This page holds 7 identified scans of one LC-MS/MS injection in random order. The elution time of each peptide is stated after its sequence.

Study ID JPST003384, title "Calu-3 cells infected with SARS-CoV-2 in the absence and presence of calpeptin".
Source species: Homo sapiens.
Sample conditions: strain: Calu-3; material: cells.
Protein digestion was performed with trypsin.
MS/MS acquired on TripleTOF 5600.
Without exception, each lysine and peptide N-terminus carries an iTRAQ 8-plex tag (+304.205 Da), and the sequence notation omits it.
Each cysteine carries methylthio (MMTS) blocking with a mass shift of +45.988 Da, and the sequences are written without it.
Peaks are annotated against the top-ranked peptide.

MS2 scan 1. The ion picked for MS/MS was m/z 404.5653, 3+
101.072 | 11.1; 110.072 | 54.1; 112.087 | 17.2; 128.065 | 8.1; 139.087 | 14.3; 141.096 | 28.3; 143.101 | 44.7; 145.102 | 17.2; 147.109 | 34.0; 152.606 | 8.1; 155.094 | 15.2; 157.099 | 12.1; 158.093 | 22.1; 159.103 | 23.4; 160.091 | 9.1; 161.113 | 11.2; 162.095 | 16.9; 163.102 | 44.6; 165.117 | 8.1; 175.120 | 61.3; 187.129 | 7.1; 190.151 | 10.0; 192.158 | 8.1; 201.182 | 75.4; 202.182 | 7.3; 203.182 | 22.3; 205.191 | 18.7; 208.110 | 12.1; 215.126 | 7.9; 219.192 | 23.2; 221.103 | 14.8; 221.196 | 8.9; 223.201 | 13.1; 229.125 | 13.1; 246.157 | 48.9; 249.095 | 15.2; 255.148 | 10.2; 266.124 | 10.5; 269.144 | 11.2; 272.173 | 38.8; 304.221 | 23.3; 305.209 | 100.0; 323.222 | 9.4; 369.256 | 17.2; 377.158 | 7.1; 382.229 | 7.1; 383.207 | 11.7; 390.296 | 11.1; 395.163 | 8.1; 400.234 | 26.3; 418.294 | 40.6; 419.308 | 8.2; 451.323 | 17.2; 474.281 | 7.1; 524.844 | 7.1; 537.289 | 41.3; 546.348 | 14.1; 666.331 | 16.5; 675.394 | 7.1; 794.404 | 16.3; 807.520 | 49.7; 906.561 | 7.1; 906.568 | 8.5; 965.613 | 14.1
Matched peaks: 175.120 [y1+ +R] | 272.173 [y2+ +P] | 400.234 [y3+ +Q] | 537.289 [y4+ +H] | 269.144 [y4++] | 666.331 [y5+ +E] | 794.404 [y6+ +Q] | 418.294 [b1+ +I] | 546.348 [b2+ +Q] | 675.394 [b3+ +E] | 158.093 [y1-NH3+] | 255.148 [y2-NH3+] | 383.207 [y3-NH3+] | 390.296 [a1+] | 101.072 [Q immonium] | 110.072 [H immonium] | 112.087 [R-NH3 immonium]
Peptide call: IQEHQPR [confident, 99%]
Elution time: 20.3 minutes

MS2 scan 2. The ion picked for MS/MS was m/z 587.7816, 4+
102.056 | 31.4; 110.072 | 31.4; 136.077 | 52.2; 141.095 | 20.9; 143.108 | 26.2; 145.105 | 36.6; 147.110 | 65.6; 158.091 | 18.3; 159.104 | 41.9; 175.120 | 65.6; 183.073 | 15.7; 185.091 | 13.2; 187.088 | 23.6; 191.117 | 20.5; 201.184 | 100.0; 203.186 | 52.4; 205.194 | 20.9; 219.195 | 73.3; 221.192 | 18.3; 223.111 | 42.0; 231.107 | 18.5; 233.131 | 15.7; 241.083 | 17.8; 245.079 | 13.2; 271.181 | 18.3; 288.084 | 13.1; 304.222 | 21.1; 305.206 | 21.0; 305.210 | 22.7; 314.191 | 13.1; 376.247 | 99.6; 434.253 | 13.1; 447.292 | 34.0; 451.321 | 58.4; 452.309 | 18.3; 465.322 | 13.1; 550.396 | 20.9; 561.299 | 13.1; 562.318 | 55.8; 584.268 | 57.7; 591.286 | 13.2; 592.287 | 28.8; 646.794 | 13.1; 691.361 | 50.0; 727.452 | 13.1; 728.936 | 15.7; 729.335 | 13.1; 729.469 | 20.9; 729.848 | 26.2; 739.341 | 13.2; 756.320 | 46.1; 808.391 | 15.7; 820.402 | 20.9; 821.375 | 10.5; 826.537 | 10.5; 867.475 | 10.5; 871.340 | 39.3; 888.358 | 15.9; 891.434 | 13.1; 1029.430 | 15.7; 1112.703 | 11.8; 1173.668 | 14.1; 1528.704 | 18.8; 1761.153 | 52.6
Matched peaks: 175.120 [y1+ +R] | 591.286 [y9++] | 729.335 [y11++ +FE] | 1528.704 [y12+ +A] | 376.247 [b1+ +A] | 447.292 [b2+ +A] | 562.318 [b3+ +D] | 691.361 [b4+ +E] | 820.402 [b5+ +E] | 891.434 [b6+ +A] | 158.091 [y1-NH3+] | 314.191 [y2-NH3+] | 646.794 [y10-H2O++] | 102.056 [E immonium] | 136.077 [Y immonium]
Peptide call: AADEEAFEDNSEEYIRR [confident, 99%]
Elution time: 38.6 minutes

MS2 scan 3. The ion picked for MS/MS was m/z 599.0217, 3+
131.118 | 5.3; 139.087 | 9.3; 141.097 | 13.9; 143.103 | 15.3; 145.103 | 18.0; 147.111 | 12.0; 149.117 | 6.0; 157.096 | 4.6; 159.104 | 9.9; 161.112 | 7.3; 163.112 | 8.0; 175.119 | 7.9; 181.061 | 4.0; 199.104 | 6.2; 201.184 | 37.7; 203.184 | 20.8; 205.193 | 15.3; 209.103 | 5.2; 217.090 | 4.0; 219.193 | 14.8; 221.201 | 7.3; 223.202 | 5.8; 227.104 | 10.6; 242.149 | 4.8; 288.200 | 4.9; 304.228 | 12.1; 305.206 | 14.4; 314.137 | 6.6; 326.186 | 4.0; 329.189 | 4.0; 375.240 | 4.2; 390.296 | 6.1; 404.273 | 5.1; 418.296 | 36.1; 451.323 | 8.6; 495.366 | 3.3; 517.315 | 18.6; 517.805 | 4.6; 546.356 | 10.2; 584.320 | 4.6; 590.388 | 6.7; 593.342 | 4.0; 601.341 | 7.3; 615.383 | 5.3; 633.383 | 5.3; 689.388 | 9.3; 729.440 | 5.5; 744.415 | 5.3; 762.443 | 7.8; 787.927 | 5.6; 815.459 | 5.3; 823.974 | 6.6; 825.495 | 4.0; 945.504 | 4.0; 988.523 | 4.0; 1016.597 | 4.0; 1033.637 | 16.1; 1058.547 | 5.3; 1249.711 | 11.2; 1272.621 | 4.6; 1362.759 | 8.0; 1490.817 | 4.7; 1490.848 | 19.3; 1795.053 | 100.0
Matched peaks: 451.323 [y1+ +K] | 404.273 [y4++ +SIR] | 1033.637 [y6+ +PE] | 517.315 [y6++] | 1249.711 [y8+ +SE] | 689.388 [y9++ +Q] | 418.296 [b1+ +L] | 546.356 [b2+ +Q] | 633.383 [b3+ +S] | 762.443 [b4+ +E] | 988.523 [b6+ +PE] | 590.388 [y2-NH3+] | 1016.597 [y6-NH3+] | 615.383 [b3-H2O+] | 744.415 [b4-H2O+] | 1058.547 [b7-NH3+] | 390.296 [a1+] | 593.342 [precursor-NH3+++] | 1795.053 [precursor+] | 314.137 [internal SEP]
Peptide call: LQSEPESIRK [confident, 99%]
Elution time: 30.5 minutes

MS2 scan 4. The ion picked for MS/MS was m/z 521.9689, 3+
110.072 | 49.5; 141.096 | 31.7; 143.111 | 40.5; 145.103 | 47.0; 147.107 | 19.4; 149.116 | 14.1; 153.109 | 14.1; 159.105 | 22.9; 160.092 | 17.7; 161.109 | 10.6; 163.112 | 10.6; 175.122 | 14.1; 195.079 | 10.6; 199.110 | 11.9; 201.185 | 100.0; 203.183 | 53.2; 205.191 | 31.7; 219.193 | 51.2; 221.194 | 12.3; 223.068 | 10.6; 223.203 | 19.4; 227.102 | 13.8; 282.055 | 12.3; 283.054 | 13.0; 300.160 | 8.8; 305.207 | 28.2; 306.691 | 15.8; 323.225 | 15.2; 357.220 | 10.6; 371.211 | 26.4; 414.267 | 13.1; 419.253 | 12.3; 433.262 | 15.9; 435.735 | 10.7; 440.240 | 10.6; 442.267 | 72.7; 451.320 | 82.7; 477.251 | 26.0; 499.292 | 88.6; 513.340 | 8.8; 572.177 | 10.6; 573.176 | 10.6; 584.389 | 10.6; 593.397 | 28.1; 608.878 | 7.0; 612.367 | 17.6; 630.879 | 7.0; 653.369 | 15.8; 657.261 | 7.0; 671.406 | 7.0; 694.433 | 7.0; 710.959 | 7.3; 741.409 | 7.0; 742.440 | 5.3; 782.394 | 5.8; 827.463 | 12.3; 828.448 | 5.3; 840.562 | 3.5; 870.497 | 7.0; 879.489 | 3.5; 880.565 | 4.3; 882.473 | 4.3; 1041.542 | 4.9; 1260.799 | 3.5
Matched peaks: 451.320 [y1+ +K] | 593.397 [y3+ +AA] | 694.433 [y4+ +T] | 442.267 [b1+ +H] | 499.292 [b2+ +G] | 612.367 [b3+ +L] | 306.691 [b3++] | 741.409 [b4+ +E] | 371.211 [b4++] | 435.735 [b5++ +E] | 477.251 [b6-H2O++] | 414.267 [a1+] | 584.389 [a3+] | 110.072 [H immonium]
Peptide call: HGLEETAAK [confident, 99%]
Elution time: 25.2 minutes

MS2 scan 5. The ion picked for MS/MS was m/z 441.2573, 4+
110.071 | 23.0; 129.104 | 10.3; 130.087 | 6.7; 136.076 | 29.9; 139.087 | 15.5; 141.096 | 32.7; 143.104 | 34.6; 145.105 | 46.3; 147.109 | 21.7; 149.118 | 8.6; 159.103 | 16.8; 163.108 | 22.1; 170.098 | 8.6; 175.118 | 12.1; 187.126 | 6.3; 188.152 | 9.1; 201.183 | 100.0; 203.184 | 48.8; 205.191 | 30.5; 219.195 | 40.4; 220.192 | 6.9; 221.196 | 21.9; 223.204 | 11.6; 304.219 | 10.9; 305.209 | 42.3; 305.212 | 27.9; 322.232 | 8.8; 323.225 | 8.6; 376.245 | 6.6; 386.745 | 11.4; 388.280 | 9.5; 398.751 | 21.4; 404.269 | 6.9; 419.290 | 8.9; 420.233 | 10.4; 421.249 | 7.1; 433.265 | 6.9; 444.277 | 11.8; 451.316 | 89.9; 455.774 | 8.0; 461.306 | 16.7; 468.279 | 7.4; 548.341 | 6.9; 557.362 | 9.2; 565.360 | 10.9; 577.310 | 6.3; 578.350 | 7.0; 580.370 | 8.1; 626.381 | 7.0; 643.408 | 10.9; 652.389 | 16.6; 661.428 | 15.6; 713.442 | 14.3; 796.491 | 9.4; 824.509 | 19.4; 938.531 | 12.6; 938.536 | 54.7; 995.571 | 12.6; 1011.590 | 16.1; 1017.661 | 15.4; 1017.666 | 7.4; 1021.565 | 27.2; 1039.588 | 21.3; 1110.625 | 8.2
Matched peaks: 451.316 [y1+ +K] | 565.360 [y2+ +N] | 652.389 [y3+ +S] | 938.531 [y6+ +NTA] | 461.306 [b1+ +R] | 661.428 [b3+ +LS] | 824.509 [b4+ +Y] | 938.536 [b5+ +N] | 1039.588 [b6+ +T] | 1110.625 [b7+ +A] | 548.341 [y2-NH3+] | 557.362 [b2-NH3+] | 643.408 [b3-H2O+] | 1021.565 [b6-H2O+] | 1011.590 [a6+] | 136.076 [Y immonium] | 305.212 [intact tag]
Peptide call: RLSYNTASNK [confident, 99%]
Elution time: 26.4 minutes

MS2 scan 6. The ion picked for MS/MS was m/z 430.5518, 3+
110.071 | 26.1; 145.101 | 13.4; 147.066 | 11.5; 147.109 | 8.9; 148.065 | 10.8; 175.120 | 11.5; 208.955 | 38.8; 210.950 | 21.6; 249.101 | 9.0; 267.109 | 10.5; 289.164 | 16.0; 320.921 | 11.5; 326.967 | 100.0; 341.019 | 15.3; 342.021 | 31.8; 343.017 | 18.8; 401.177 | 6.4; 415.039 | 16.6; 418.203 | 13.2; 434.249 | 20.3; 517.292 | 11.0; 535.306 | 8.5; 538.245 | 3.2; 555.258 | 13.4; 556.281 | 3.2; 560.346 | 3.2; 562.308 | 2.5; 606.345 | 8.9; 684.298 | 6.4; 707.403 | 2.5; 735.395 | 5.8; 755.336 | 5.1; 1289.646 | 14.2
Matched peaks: 175.120 [y1+ +R] | 289.164 [y2+ +N] | 418.203 [y3+ +E] | 555.258 [y4+ +H] | 684.298 [y5+ +E] | 755.336 [y6+ +A] | 434.249 [b1+ +E] | 535.306 [b2+ +T] | 606.345 [b3+ +A] | 735.395 [b4+ +E] | 401.177 [y3-NH3+] | 538.245 [y4-NH3+] | 517.292 [b2-H2O+] | 1289.646 [precursor+] | 110.071 [H immonium]
Peptide call: ETAEHENR [confident, 99%]
Elution time: 15.6 minutes

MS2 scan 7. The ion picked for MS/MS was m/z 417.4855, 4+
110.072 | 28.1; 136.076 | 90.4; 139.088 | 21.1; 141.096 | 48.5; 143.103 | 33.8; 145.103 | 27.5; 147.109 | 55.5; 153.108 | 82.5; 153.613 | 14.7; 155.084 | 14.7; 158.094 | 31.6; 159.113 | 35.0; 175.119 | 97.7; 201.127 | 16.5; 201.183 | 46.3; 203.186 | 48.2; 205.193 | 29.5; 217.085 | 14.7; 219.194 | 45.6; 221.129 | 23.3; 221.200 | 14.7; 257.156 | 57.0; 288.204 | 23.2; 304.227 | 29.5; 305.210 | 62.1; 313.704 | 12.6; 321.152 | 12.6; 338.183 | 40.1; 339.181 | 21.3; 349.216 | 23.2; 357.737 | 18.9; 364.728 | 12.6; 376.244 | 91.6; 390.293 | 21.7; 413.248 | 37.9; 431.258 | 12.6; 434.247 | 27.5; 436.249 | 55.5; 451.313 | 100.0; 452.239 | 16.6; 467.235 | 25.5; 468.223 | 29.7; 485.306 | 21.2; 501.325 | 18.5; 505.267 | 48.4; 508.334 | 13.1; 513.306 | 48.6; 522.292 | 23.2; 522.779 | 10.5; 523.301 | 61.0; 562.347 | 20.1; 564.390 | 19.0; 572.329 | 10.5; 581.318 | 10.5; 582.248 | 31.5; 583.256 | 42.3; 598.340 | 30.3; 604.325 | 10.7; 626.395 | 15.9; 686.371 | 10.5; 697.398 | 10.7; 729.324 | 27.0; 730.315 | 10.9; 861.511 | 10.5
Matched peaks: 451.313 [y1+ +K] | 376.244 [b1+ +A] | 513.306 [b2+ +H] | 257.156 [b2++] | 626.395 [b3+ +I] | 313.704 [b3++] | 349.216 [b4++ +A] | 413.248 [b5++ +Q] | 562.347 [y2-H2O+] | 485.306 [a2+] | 110.072 [H immonium] | 305.210 [intact tag]
Peptide call: AHIAQLCEK [confident, 99%]
Elution time: 38.9 minutes